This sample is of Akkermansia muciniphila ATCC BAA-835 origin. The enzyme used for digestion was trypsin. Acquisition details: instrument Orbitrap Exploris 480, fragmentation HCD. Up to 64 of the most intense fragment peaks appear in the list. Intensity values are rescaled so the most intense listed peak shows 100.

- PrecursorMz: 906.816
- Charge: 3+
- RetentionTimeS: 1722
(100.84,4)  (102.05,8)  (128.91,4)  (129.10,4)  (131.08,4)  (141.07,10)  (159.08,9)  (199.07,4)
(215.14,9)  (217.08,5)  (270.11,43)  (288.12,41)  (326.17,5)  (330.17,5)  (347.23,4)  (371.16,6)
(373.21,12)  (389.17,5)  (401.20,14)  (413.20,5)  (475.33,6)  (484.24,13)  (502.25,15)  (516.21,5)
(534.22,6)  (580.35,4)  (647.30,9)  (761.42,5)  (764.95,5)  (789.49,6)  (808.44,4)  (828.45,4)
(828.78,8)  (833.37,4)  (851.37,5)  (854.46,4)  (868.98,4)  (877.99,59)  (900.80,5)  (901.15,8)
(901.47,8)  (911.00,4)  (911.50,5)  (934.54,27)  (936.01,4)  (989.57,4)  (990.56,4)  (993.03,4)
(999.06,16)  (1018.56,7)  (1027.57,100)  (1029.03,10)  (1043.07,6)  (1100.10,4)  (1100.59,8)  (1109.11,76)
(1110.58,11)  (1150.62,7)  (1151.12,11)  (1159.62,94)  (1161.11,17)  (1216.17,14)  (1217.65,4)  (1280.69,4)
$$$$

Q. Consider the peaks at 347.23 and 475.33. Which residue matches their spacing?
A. Gap of 128.10 observed, consistent with residue mass 128.09 for lysine (K).

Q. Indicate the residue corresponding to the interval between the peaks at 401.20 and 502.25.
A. The gap is 101.05, which matches threonine (T), residue mass 101.05.

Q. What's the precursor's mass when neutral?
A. That works out to 2717.426 Da: (m/z − 1.00728) × 3.

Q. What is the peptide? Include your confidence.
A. ASEITYGELPEAQRALAEGKEKLSK [99%]

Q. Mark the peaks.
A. 102.05 is imm E, 129.10 is y1-H2O, 131.08 is a2, 141.07 is b2-H2O, 159.08 is b2, 199.07 is int. SE-H2O, 215.14 is int. IT, 217.08 is int. SE, 270.11 is b3-H2O, 288.12 is b3, 330.17 is int. SEI, 347.23 is y3, 373.21 is a4, 401.20 is b4, 475.33 is y4, 484.24 is b5-H2O, 502.25 is b5, 647.30 is b6-H2O, 764.95 is y14++, 789.49 is y7, 833.37 is b8-H2O, 851.37 is b8, 868.98 is y16-H2O++, 877.99 is y16++, 900.80 is prec-H2O+++, 934.54 is y17++, 989.57 is y9, 999.06 is y18++, 1018.56 is y19-H2O++, 1027.57 is y19++, 1100.10 is y20-H2O++, 1100.59 is y20-NH3++, 1109.11 is y20++, 1150.62 is y21-H2O++, 1151.12 is y21-NH3++, 1159.62 is y21++, 1216.17 is y22++, 1280.69 is y23++

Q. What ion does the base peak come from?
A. m/z 1027.57: y19++, the last 19 residues (GELPEAQRALAEGKEKLSK), charge 2+.

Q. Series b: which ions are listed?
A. b2, b3, b4, b5 and b8.

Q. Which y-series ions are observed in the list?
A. y3, y4, y7, y9, y14, y16, y17, y18, y19, y20, y21, y22 and y23.

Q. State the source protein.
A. Chaperone protein ClpB (clpB, B2UQD4), residues 497 to 521.